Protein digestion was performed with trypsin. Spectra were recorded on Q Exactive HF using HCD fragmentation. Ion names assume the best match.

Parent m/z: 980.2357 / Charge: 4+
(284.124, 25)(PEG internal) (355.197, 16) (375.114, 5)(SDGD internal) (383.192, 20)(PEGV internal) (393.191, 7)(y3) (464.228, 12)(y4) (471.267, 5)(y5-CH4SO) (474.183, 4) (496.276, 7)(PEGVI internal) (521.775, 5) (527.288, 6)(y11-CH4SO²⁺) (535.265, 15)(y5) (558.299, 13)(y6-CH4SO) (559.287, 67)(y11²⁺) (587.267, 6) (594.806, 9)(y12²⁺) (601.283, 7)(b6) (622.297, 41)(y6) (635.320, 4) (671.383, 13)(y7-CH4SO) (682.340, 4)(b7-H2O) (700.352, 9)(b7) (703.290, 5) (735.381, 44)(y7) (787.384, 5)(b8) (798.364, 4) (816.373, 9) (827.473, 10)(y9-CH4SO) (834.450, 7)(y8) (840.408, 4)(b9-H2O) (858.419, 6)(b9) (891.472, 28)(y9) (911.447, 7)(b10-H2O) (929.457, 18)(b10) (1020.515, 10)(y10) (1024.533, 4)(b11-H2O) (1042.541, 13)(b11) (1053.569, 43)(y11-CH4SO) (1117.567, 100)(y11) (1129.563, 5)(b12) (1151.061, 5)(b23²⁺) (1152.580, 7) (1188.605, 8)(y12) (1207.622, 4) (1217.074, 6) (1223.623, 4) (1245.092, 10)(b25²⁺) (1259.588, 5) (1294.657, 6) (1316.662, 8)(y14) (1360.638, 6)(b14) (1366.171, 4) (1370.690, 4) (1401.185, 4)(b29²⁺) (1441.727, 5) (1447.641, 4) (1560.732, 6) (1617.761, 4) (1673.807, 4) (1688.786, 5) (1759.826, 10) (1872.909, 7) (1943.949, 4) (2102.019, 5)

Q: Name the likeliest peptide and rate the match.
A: LISDGDVSAAISC(cam)AFSGTNIHALMGIGAAPEGVISAAAM(ox)R
Posterior probability: 0.99

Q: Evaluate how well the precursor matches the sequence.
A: By calculation the m/z is 980.2353, which means an error of +0.4 ppm.

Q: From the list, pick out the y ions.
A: y3, y4, y5, y6, y7, y8, y9, y10, y11, y12 and y14.

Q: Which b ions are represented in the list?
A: b6, b7, b8, b9, b10, b11, b12, b14, b23, b25 and b29.